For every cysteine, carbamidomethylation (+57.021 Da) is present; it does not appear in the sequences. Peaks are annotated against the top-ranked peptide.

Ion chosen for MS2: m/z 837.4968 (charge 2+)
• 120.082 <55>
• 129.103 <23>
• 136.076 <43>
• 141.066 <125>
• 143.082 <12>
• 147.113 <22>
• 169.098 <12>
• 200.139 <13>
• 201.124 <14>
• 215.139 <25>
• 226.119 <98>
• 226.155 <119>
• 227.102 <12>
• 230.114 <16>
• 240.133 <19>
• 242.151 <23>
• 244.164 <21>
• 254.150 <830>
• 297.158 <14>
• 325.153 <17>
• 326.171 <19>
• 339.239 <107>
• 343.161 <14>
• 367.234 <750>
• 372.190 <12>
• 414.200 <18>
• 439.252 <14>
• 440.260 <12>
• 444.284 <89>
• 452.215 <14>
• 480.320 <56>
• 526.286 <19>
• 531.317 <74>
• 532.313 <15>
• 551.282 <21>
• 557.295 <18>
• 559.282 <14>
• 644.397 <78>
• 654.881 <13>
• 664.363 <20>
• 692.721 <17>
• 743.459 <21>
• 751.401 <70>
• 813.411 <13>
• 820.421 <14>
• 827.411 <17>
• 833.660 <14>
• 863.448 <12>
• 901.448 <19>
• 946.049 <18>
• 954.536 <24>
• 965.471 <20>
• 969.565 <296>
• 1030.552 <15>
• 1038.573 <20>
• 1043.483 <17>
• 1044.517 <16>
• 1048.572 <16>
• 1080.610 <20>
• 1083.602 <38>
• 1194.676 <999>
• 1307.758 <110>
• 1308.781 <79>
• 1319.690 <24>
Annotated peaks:
mz,ion
147.113,y1+ +K
444.284,y4+ +PTV
531.317,y5+ +S
644.397,y6+ +L
969.565,y9+ +PEV
1194.676,y11+ +PQ
1307.758,y12+ +L
141.066,b1+ +[+43.0058]-P
254.150,b2+ +L
367.234,b3+ +L
480.320,b4+ +L
129.103,y1-H2O+
226.155,a2+
339.239,a3+
201.124,int LS
226.119,int PQ
227.102,int PE
326.171,int PEV
452.215,int PQPE
526.286,int PEVLS
551.282,int PQPEV
664.363,int PQPEVL
Peptide matches:
#1 [+43.0058]-PLLLPQPEVLSPTVK, probability 99%
Monoisotopic mass: 1672.9764 Da
Precursor error: +1.6 ppm
Explained intensity: 81%
Source protein: MAX gene-associated protein (MGA, Q8IWI9)
Organism: Homo sapiens
Measured neutral mass: 1672.979 Da
Residues the ladder does not order: P5-Q6, P7-V9, P12-V14

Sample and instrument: The sample material stems from Homo sapiens. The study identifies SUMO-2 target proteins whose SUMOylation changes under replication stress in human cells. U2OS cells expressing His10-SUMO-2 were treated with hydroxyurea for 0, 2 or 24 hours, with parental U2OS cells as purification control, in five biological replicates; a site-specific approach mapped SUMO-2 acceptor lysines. The proteins were cleaved with trypsin. The fragments were produced by HCD.